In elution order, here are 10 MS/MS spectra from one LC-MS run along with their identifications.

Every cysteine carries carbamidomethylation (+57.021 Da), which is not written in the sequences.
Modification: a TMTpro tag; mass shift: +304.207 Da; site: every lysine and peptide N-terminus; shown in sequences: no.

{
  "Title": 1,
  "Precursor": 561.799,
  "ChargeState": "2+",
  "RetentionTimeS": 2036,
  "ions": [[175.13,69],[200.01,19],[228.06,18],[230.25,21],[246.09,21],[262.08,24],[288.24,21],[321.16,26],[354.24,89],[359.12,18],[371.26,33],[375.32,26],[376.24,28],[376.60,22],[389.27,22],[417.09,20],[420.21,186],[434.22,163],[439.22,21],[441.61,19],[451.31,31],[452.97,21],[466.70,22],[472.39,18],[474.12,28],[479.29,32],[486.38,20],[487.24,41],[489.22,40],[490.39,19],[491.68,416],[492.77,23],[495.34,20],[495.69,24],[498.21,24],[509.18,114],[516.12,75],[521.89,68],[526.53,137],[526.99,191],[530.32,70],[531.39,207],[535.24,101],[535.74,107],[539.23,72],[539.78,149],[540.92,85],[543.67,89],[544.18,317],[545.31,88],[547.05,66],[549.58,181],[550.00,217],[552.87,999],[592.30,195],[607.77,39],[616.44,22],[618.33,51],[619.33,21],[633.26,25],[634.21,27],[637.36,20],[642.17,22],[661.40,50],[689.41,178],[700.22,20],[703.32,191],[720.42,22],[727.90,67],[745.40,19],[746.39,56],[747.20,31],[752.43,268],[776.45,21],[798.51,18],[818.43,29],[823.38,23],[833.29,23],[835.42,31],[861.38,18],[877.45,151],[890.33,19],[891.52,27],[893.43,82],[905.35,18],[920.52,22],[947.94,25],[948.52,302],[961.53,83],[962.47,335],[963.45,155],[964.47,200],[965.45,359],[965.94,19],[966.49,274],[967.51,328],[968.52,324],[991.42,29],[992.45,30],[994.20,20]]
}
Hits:
- ETGCPVR	85%
Mods: only the fixed ones; Protein match: DUF427 domain-containing protein (KY5_5648c, A0A291QGM4)
Annotated peaks:
mz,ion
175.13,y1
354.24,y3-NH3
371.26,y3
434.22,b1
531.39,y4
535.24,b2
552.87,parent-H2O++
592.30,b3
689.41,y6
752.43,b4
920.52,a6
948.52,b6

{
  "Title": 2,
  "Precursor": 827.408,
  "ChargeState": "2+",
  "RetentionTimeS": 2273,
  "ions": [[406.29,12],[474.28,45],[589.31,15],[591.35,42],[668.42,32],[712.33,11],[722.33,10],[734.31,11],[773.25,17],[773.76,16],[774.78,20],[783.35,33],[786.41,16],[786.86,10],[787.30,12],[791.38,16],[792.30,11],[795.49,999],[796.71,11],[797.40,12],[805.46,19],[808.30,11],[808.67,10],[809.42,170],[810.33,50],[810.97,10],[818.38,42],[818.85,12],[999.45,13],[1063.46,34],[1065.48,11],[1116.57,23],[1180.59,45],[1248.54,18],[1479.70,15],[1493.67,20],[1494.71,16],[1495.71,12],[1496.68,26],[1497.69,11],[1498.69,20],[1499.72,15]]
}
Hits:
- TGQPM[Oxidation]TEDAVER	90%
Mods: oxidation on M5
Annotated peaks:
mz,ion
474.28,y4
589.31,y5
591.35,b3
818.38,b5-NH3
1063.46,y9
1180.59,b8
1479.70,b11

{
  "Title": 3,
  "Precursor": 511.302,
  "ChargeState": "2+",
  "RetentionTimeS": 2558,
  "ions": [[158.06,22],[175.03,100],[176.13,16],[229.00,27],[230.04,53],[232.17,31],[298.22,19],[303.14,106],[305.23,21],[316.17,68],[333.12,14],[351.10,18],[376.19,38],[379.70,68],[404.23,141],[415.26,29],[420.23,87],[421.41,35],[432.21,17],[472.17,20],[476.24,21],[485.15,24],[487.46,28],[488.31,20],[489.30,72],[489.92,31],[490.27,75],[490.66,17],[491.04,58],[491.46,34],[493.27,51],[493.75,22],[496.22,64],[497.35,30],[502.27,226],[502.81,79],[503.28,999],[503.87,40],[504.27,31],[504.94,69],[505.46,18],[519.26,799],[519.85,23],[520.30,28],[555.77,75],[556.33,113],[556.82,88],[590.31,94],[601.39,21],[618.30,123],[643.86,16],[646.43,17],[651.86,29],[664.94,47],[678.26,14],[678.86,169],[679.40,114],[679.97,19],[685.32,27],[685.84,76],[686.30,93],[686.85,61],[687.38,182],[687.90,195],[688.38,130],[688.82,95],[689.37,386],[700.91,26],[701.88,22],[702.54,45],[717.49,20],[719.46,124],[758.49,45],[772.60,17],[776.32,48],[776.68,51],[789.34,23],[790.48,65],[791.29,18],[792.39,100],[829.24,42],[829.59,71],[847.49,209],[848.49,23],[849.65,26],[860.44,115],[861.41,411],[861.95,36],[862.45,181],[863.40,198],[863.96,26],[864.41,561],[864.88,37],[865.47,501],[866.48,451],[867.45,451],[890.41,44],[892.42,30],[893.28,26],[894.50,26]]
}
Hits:
- VDAVSAR	85%
Mods: only the fixed ones
Annotated peaks:
mz,ion
158.06,y1-NH3
175.03,y1
333.12,y3
376.19,a1
404.23,b1
502.27,parent-H2O++
503.28,y5
519.26,b2
590.31,b3
618.30,y6
689.37,b4
758.49,b5-H2O
776.32,b5
847.49,b6
848.49,b6 M+1

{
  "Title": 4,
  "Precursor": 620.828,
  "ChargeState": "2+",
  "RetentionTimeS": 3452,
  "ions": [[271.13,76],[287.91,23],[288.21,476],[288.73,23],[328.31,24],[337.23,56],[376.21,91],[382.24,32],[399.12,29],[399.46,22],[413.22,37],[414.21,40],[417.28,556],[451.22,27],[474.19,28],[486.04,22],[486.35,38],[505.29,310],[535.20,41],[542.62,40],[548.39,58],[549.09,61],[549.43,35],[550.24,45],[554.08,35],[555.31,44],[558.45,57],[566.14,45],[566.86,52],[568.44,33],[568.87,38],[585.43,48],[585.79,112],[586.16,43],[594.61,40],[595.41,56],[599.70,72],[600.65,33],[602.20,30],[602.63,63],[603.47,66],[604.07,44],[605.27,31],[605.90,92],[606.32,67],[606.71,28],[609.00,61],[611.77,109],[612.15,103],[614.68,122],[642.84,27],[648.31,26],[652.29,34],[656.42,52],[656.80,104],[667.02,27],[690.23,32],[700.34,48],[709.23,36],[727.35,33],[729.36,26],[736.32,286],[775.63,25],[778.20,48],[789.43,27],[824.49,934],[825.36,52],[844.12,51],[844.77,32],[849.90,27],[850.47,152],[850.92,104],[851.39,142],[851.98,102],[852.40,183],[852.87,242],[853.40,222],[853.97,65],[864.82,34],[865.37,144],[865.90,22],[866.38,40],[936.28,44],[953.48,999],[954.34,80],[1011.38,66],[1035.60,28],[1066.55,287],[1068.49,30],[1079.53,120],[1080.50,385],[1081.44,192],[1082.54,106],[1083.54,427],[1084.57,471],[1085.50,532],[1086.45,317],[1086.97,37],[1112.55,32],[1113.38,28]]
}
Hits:
- AEFGDELR	99%
Mods: only the fixed ones; Protein match: Myo-inositol 2-dehydrogenase (KY5_3005, A0A291Q973)
Annotated peaks:
mz,ion
288.21,y2
376.21,b1
417.28,y3
505.29,b2
611.77,parent-H2O++
652.29,b3
736.32,y6
824.49,b5
825.36,b5 M+1
865.37,y7
953.48,b6
954.34,b6 M+1
1066.55,b7

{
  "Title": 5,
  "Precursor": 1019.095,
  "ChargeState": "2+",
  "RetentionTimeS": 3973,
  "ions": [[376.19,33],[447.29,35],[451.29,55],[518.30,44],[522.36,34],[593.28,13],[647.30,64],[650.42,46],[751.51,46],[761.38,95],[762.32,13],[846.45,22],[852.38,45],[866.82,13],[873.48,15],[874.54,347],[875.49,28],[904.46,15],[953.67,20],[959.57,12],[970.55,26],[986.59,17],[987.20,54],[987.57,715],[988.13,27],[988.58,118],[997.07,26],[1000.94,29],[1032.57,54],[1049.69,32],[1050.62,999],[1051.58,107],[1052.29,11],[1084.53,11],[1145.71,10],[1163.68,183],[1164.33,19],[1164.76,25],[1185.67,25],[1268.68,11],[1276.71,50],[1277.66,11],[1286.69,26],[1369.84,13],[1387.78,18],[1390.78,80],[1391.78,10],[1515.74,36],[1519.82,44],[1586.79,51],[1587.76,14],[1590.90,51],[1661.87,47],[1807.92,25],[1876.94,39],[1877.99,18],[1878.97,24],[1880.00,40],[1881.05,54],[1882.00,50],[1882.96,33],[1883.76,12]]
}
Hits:
- AAAENIIPTTTGAAK	99%
Mods: only the fixed ones; Protein match: NAD-dependent glyceraldehyde-3-phosphate dehydrogenase (KY5_1871c, A0A291Q5A1)
Annotated peaks:
mz,ion
376.19,b1
447.29,b2
451.29,y1
518.30,b3
522.36,y2
647.30,b4
650.42,y4
751.51,y5
761.38,b5
762.32,b5 M+1
846.45,a6
852.38,y6
874.54,b6
875.49,b6 M+1
970.55,b7-NH3
987.57,b7
1032.57,y8-H2O
1050.62,y8
1051.58,y8 M+1
1163.68,y9
1185.67,b9
1268.68,b10-H2O
1276.71,y10
1277.66,y10 M+1
1286.69,b10
1387.78,b11
1390.78,y11
1391.78,y11 M+1
1515.74,b13
1519.82,y12
1586.79,b14
1587.76,b14 M+1
1590.90,y13
1661.87,y14

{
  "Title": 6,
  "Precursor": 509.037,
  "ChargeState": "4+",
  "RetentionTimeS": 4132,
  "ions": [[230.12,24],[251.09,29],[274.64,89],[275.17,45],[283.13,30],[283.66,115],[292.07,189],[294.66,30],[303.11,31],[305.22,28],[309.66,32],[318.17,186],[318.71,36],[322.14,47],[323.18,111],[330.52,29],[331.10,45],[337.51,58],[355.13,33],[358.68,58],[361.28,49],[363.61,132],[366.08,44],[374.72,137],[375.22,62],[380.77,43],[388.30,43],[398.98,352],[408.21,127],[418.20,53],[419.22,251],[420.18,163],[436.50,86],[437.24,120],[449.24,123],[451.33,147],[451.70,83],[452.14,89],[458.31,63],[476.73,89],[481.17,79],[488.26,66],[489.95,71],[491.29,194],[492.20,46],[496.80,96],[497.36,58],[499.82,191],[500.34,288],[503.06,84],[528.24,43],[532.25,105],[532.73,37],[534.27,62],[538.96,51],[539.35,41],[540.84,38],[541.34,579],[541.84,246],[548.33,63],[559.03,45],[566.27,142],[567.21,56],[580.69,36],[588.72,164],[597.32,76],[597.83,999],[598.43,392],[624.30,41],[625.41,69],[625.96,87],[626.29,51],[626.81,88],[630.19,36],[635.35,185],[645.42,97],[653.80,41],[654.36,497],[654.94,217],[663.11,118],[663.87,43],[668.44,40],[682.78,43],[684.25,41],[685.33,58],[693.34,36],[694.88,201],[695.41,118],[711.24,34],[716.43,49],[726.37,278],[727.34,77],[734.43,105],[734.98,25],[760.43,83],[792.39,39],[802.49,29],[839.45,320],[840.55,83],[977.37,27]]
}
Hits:
- NFCIIAHIDHGK	99%
Mods: only the fixed ones; Protein match: Elongation factor 4 (lepA, A0ABY3WZA8)
Annotated peaks:
mz,ion
323.18,y3++
398.98,y8+++
419.22,b1
451.33,y1
491.29,y2-NH3
492.20,y2-NH3 M+1
541.34,y7++
548.33,b2-H2O
566.27,b2
567.21,b2 M+1
597.83,y8++
645.42,y3
654.36,y9++
694.88,b9++
726.37,b3
727.34,b3 M+1
734.43,y10++
760.43,y4
839.45,b4
840.55,b4 M+1

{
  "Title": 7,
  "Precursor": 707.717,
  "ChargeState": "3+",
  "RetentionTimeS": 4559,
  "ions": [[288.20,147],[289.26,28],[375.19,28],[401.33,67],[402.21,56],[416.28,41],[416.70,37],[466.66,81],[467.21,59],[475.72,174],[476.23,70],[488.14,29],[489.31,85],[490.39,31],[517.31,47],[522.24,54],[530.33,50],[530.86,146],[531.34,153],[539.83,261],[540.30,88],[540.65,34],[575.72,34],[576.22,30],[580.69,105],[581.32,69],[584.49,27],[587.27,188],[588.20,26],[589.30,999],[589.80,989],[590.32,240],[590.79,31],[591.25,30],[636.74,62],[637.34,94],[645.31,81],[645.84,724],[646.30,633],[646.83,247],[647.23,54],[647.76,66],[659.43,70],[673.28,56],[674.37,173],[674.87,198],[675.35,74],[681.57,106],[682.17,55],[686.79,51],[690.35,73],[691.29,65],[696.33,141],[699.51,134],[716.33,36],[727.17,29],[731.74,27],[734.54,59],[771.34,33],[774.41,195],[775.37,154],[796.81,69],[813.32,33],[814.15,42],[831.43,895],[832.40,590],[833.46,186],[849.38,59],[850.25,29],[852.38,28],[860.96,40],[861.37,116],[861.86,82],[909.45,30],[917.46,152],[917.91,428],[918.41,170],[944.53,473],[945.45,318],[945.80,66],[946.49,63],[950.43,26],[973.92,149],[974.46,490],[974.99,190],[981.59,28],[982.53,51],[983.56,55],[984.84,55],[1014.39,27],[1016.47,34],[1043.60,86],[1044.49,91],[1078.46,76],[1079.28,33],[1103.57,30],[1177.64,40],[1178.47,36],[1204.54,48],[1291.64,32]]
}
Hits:
- ALSGTDTQVLGDEEILR	90%
Mods: only the fixed ones; Protein match: Putative thioesterase (KY5_7339, A0A291QLE5)
Annotated peaks:
mz,ion
288.20,y2
401.33,y3
489.31,b2
490.39,b2 M+1
530.33,y4
530.86,b8-H2O++
539.83,b8++
589.30,b9++
645.84,b10++
659.43,y5
674.87,b11++
734.54,b5
774.41,y6
831.43,y7
832.40,y7 M+1
849.38,b6
850.25,b6 M+1
861.37,b14++
917.91,b15++
944.53,y8
945.45,y8 M+1
950.43,b7
974.46,b16++
1043.60,y9
1078.46,b8
1079.28,b8 M+1
1177.64,b9
1178.47,b9 M+1

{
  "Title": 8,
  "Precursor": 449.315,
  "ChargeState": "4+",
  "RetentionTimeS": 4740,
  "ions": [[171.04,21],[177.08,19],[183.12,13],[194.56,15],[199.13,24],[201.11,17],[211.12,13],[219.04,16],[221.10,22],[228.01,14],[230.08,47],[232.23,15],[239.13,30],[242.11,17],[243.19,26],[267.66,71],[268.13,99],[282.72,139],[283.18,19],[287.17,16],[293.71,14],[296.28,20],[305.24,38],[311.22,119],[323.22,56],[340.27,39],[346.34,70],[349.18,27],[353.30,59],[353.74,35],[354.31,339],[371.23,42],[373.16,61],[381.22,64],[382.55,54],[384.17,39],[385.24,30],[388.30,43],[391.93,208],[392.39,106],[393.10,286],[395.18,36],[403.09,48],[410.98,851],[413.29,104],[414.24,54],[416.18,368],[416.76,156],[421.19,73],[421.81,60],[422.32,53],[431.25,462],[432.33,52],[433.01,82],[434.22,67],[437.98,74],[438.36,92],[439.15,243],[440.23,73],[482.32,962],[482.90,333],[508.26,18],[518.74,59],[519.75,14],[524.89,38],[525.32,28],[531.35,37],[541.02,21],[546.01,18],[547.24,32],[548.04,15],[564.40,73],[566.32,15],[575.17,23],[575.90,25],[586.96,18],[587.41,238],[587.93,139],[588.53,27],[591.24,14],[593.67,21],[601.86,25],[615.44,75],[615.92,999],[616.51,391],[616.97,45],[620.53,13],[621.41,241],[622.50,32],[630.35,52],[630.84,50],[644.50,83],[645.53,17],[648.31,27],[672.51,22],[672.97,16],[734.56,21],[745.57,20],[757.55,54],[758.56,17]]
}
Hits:
- IIKPLGLK	99%
Mods: only the fixed ones
Annotated peaks:
mz,ion
282.72,y2++
311.22,y3++
416.18,y5++
482.32,b3++
531.35,b2
564.40,y2
587.41,b5++
615.92,b6++
621.41,y3
622.50,y3 M+1
734.56,y4

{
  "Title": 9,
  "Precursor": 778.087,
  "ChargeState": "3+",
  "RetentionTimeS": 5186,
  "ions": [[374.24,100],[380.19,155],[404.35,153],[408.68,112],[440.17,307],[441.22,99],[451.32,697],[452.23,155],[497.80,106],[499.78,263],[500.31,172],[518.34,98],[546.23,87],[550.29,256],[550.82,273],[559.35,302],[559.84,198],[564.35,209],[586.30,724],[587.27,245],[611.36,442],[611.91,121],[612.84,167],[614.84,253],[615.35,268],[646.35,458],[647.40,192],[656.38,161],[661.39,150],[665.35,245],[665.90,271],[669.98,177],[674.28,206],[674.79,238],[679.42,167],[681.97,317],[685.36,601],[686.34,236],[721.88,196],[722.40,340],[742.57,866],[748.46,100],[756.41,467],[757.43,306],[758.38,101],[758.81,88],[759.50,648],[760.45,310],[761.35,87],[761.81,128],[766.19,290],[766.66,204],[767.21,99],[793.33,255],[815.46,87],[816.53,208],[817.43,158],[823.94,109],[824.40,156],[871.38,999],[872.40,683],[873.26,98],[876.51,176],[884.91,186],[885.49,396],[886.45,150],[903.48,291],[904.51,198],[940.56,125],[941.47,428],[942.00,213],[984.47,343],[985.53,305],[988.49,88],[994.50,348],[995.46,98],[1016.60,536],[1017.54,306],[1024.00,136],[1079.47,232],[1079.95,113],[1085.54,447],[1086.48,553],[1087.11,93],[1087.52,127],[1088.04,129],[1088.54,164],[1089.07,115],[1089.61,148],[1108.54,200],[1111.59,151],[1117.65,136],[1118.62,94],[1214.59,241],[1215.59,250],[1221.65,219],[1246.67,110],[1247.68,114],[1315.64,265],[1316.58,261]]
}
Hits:
- EGFEGGINLGNFNDIK	90%
Mods: only the fixed ones; Protein match: Translation initiation factor IF-2 (infB, A0A291QGN2)
Annotated peaks:
mz,ion
451.32,y1
452.23,y1 M+1
564.35,y2
611.36,b9++
612.84,y8++
669.98,y9++
679.42,y3
793.33,y4
824.40,b5
884.91,b14++
940.56,y5
941.47,b15++
994.50,b7
995.46,b7 M+1
1108.54,b8
1111.59,y7
1221.65,b9

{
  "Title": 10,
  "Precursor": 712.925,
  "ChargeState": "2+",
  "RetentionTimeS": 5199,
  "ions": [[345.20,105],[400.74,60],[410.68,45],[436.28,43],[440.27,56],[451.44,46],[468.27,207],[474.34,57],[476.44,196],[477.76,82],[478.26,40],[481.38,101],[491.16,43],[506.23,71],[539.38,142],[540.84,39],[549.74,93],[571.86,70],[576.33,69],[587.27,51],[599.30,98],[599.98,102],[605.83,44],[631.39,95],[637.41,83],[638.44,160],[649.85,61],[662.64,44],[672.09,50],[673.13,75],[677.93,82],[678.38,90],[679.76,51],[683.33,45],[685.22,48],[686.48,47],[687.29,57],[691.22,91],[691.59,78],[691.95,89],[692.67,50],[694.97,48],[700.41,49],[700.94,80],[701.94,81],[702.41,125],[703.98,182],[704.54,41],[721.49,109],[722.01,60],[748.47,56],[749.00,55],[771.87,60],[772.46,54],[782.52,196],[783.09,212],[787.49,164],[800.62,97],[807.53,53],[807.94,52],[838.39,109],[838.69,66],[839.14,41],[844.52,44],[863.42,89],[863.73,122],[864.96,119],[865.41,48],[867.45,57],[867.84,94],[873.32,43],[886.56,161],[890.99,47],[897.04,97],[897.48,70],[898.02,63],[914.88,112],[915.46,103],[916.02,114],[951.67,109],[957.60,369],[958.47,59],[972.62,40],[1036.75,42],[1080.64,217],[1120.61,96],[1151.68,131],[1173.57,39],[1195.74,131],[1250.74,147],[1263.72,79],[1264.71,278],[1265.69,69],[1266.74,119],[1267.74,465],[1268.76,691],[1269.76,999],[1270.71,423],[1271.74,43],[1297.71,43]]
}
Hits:
- YAVSLIEAVR	99%
Mods: only the fixed ones
Annotated peaks:
mz,ion
345.20,y3
440.27,a1
468.27,b1
474.34,y4
539.38,b2
587.27,y5
638.44,b3
700.41,y6
703.98,parent-H2O++
787.49,y7
838.39,b5
886.56,y8
951.67,b6
957.60,y9
958.47,y9 M+1
1080.64,b7
1151.68,b8
1250.74,b9

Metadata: Derived from Streptomyces formicae. Recorded for this sample: material: whole-cell biomass; medium: SFM agar; time: 5 days growth. Peptides were produced with trypsin as the protease. Instrument = Orbitrap Eclipse; fragmentation = CID. Fragment tolerance: 0.5 m/z.